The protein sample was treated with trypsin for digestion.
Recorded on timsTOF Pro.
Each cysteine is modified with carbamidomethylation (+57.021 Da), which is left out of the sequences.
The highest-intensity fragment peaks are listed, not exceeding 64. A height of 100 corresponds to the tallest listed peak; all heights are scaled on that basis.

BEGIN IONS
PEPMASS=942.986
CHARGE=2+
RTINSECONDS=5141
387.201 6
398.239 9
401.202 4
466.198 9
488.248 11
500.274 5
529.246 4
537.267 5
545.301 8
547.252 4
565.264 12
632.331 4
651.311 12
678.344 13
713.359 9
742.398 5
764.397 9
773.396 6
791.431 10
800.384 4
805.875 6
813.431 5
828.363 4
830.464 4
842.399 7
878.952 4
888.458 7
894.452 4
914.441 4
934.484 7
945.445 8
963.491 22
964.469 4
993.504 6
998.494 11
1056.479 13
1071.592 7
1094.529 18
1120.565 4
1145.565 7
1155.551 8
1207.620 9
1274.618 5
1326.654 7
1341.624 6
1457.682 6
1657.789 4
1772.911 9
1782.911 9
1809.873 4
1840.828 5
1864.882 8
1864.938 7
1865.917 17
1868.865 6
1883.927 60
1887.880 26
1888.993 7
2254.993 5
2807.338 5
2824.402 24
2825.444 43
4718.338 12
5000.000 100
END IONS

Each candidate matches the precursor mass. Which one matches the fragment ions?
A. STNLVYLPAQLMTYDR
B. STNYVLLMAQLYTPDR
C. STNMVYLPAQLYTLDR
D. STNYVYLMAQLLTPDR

The answer is B. For the b and y ions, the match counts are 4 for A, 12 for B, 0 for C and 4 for D.

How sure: 99%
Fragment annotation: y8+ 963.491, y9+ 1094.529, b6+ 678.344, y5+ 651.311, b5+ 565.264, y4+ 488.248, b7+ 791.431, y10+ 1207.620, y6+ 764.397, b4+ 466.198, b9+ 993.504, y3+ 387.201, a5+ 537.267, b5-H2O+ 547.252
Probably mixed in: NIGIFWVSCEAGTYIR (2+), giving b4+ 398.239, b7+ 830.464, y9+ 1056.479, y10+ 1155.551, y11+ 1341.624